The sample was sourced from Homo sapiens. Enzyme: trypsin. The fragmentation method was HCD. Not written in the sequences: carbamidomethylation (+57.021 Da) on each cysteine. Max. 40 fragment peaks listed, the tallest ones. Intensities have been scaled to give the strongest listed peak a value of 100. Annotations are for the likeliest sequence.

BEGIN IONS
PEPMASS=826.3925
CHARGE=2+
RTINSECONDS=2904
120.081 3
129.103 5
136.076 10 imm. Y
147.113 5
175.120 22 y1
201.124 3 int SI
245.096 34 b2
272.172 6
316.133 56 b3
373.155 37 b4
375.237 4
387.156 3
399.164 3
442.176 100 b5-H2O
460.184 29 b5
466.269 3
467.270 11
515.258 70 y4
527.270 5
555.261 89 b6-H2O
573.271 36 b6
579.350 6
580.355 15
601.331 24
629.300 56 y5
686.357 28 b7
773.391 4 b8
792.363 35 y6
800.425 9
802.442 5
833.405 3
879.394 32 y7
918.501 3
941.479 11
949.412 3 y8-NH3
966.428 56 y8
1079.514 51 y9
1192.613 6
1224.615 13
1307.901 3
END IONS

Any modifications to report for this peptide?
Yes (acetylation on the N-terminus).

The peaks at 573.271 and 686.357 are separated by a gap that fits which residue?
Difference 113.086, in line with leucine or isoleucine (L/I) (residue mass 113.084).

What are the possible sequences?
[Acetyl]-AMAGSIISSYNPQDR [very strong]

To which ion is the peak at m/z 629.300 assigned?
m/z 629.300 is due to y5, that is, the last 5 residues (NPQDR), charge 1+.

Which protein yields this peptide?
E3 ubiquitin-protein ligase RNF19B (RNF19B, Q6ZMZ0), residues 568 to 582.

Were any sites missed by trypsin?
No.